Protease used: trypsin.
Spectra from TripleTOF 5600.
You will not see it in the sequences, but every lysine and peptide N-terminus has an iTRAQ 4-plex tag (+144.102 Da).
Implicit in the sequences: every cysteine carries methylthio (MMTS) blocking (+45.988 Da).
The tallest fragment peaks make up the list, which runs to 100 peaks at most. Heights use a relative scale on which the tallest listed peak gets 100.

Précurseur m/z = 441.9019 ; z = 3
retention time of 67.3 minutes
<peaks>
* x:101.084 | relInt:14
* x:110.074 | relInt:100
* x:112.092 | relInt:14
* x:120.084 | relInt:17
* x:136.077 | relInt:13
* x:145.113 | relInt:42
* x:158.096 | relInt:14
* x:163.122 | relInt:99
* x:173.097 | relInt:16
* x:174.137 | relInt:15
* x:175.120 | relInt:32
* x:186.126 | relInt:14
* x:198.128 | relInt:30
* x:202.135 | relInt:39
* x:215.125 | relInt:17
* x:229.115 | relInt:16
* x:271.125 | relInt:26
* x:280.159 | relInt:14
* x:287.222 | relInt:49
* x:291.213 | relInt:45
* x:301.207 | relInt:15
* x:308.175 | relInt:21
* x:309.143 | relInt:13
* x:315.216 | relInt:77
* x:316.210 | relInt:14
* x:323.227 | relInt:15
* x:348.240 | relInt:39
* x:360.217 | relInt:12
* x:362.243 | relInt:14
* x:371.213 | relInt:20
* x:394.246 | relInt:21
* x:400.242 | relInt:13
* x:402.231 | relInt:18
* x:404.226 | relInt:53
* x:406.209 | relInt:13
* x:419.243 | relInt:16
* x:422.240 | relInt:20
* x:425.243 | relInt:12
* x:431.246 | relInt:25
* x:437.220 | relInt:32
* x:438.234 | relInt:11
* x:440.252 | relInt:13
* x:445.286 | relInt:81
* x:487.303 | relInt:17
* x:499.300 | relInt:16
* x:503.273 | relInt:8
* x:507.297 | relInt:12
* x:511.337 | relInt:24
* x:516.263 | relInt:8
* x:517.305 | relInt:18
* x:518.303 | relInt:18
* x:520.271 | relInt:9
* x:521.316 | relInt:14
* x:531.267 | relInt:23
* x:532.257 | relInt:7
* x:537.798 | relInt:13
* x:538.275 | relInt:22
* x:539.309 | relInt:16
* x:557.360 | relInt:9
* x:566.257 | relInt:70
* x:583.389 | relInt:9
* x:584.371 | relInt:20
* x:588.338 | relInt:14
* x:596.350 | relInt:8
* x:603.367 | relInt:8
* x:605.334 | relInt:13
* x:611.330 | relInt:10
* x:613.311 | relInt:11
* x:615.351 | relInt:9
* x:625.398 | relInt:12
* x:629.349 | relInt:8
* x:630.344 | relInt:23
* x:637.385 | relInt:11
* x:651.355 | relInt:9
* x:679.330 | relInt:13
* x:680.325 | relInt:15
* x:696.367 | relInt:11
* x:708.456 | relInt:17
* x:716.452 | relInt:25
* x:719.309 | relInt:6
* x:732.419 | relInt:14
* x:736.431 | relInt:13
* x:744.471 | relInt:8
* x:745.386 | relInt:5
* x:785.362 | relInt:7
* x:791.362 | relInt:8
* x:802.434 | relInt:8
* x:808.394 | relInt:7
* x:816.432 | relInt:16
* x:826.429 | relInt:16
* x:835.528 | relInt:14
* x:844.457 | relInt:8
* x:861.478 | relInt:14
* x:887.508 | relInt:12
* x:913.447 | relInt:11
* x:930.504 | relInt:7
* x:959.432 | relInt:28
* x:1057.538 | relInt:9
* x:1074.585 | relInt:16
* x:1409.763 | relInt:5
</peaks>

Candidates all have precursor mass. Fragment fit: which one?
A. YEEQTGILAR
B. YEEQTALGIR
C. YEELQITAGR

C = YEELQITAGR. The matched b and y ions number 5 for A, 5 for B and 8 for C.

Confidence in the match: firm, 99%
Peaks accounted for: 136.077 -> imm(Y) | 175.120 -> y1 | 308.175 -> b1 | 371.213 -> y7-NH3++ | 404.226 -> y4 | 437.220 -> b2 | 499.300 -> y5-H2O | 517.305 -> y5 | 566.257 -> b3 | 651.355 -> a4 | 679.330 -> b4 | 887.508 -> y8